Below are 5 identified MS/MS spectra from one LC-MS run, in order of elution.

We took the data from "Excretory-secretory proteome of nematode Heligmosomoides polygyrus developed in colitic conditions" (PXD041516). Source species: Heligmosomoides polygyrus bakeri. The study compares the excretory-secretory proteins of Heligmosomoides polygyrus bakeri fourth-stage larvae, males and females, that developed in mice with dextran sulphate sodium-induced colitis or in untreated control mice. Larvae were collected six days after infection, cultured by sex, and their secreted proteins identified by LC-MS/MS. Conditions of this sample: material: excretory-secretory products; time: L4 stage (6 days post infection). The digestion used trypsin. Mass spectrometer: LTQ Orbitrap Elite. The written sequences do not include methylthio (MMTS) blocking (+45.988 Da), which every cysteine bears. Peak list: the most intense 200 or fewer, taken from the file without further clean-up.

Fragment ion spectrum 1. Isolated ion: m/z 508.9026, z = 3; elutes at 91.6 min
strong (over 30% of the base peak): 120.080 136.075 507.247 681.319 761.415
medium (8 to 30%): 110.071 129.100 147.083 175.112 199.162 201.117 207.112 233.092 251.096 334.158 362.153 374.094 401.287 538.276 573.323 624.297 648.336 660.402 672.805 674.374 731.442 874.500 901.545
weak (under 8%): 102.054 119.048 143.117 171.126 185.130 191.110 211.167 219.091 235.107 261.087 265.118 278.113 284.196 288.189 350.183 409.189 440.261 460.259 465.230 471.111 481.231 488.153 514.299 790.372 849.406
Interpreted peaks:
ion	m/z
imm. H	110.071
imm. Y	136.075
b2-NH3	261.087
b2	278.113
int SCH	374.094
y3	401.287
y11++	624.297
y12-NH3++	672.805
y12++	681.319
y7	761.415
y8	874.500
ID: YNSCHLSTGDLLR
Confidence: good, 95%

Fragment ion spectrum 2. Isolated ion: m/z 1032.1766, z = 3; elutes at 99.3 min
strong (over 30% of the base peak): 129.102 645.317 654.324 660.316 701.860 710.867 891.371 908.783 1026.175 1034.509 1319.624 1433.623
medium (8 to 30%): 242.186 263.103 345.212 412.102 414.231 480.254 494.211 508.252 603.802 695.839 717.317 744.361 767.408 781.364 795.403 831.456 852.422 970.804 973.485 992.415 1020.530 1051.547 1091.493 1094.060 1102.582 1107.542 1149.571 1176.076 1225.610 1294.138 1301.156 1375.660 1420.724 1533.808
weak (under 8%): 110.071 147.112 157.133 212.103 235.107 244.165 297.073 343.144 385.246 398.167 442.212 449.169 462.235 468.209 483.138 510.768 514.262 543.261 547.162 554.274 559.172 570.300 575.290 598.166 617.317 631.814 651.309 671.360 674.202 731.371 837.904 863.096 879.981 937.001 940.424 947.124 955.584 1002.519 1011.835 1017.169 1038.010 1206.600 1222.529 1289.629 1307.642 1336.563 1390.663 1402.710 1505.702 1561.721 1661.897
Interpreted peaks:
ion	m/z
imm. H	110.071
y1-H2O	129.102
y1	147.112
a2	157.133
int PN	212.103
int LK	242.186
int PNM	343.144
y3	345.212
int GTLL	385.246
int PGQD	398.167
int PNMV	442.212
a5	480.254
y4	494.211
b5	508.252
b9++	510.768
int PNMVT	543.261
int PGQDC	547.162
b10++	575.290
b11++	603.802
a6	617.317
b6	645.317
b12++	654.324
b13-H2O++	701.860
b13++	710.867
y13++	717.317
b14++	767.408
y14++	781.364
b15++	831.456
y15++	837.904
b16++	879.981
y8	891.371
b17++	937.001
y25+++	947.124
y26+++	970.804
y18++	973.485
y9	992.415
b18++	1002.519
b9	1020.530
prec-H2O+++	1026.175
y19++	1038.010
y10	1091.493
b20-NH3++	1094.060
b20++	1102.582
b10	1149.571
y21++	1176.076
b11	1206.600
y11	1222.529
y22++	1225.610
b12-H2O	1289.629
y23++	1294.138
b24++	1301.156
b12	1307.642
y12	1336.563
b25++	1375.660
b13-H2O	1402.710
b13	1420.724
y13	1433.623
b14	1533.808
y14	1561.721
b15	1661.897
ID: ALADHHVYLEGTLLKPNMVTPGQDCPTK
Confidence: firm, 99%

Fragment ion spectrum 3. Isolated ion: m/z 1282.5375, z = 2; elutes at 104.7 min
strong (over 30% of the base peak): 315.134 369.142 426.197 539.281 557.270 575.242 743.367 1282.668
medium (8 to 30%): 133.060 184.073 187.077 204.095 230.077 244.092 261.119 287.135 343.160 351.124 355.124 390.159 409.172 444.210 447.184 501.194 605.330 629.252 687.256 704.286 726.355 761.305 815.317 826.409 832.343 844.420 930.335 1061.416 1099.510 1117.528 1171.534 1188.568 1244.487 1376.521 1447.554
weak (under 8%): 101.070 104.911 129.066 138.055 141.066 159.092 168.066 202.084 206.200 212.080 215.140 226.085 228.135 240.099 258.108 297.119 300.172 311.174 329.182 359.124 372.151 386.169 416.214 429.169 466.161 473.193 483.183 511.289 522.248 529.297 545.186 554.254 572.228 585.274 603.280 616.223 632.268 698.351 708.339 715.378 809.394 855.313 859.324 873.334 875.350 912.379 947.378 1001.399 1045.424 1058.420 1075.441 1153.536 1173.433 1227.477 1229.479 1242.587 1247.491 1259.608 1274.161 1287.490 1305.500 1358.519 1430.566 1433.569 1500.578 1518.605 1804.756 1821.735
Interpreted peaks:
ion	m/z
imm. Q	101.070
int AG	129.066
y1	133.060
imm. W	159.092
a2	202.084
y2	204.095
int LT	215.140
int NL	228.135
b2	230.077
int EQ-H2O	240.099
y3-NH3	244.092
int EQ	258.108
y3	261.119
int LW	300.172
int NLT-H2O	311.174
int NLT	329.182
b3	343.160
y4-H2O	372.151
int AGEQ	386.169
y4	390.159
a4	416.214
b4-H2O	426.197
y5-H2O	429.169
b4	444.210
y5	447.184
b5-H2O	539.281
y6	575.242
y7-NH3	687.256
y7	704.286
a6	715.378
b6-NH3	726.355
b6	743.367
y8	761.305
y9-NH3	815.317
b7-H2O	826.409
y9	832.343
b7	844.420
y10-NH3	930.335
y10	947.378
y11-NH3	1058.420
y11	1075.441
b10-H2O	1099.510
b10	1117.528
b11-NH3	1171.534
y12-NH3	1173.433
b11	1188.568
b12-NH3	1242.587
b12	1259.608
y13-H2O	1287.490
y13	1305.500
y14-H2O	1358.519
y14	1376.521
y15	1447.554
y16-H2O	1500.578
y16	1518.605
y19	1821.735
ID: DNLTLWTSDAAADDQDAGEQGEGAN
Confidence: firm, 99%

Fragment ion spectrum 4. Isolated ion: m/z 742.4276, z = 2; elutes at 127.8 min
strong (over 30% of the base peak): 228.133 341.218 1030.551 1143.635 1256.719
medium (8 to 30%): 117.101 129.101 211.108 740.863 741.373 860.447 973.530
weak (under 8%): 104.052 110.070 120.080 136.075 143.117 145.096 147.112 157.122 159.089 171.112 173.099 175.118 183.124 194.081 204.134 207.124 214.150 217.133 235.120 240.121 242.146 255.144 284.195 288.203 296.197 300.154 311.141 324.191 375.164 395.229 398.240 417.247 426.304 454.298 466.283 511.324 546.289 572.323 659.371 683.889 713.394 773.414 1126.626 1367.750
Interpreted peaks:
ion	m/z
int IG-CO	143.117
int IG	171.112
y1	175.118
b2-NH3	211.108
b2	228.133
int IIG	284.195
y2	288.203
b3-NH3	324.191
b3	341.218
y3	417.247
a4	426.304
b4	454.298
b5	511.324
y4	546.289
y10++	572.323
y5	659.371
y12-H2O++	683.889
y6	773.414
y7	860.447
y8	973.530
y9	1030.551
y10	1143.635
y11	1256.719
y12-NH3	1367.750
ID: VQIIGLSNLEELR
Confidence: firm, 99%

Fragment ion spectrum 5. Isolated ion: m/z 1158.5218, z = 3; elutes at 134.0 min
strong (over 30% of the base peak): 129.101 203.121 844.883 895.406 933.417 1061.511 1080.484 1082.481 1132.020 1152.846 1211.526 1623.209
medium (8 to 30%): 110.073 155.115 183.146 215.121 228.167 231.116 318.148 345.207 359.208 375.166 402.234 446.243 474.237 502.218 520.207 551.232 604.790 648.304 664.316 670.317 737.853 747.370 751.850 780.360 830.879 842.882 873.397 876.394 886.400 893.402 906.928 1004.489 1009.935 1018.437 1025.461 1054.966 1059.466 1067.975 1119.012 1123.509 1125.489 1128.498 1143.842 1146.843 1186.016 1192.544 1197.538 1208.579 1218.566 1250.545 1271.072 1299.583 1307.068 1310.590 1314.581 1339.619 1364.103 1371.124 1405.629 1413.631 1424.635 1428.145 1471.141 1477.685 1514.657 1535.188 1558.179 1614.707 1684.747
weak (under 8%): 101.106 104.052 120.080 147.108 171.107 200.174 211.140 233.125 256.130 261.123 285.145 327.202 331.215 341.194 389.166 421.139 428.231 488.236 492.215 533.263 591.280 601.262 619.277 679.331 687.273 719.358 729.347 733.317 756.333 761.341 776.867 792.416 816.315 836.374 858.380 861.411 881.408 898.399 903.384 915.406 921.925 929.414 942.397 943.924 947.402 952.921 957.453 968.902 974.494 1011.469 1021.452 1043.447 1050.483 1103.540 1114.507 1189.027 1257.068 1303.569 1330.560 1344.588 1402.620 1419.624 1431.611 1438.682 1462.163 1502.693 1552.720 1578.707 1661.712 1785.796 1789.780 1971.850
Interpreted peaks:
ion	m/z
imm. K	101.106
imm. M	104.052
imm. H	110.073
imm. F	120.080
y1-H2O	129.101
a2	203.121
b2	231.116
int GPT	256.130
b3	318.148
int VNL	327.202
int PYN	375.166
int SSDV	389.166
int MSSD	421.139
int PYNV	474.237
a5	492.215
b5	520.207
a6	591.280
b6-H2O	601.262
y11++	604.790
b6	619.277
y12++	670.317
y6	679.331
b7	733.317
y14++	776.867
y7	792.416
y16++	906.928
y17++	957.453
y9	1004.489
b18++	1018.437
y19++	1050.483
b19-NH3++	1059.466
y10	1061.511
b19++	1067.975
y20++	1119.012
prec-NH3+++	1152.846
y21++	1192.544
y11	1208.579
y23++	1314.581
y12	1339.619
y24++	1371.124
y25-NH3++	1419.624
y25++	1428.145
b13	1431.611
y13	1438.682
y26++	1477.685
y27++	1535.188
y14	1552.720
y28++	1578.707
b15	1661.712
ID: VMSSDVNLEDFHGETPYNVMFGPDICGPTKK
Confidence: firm, 99%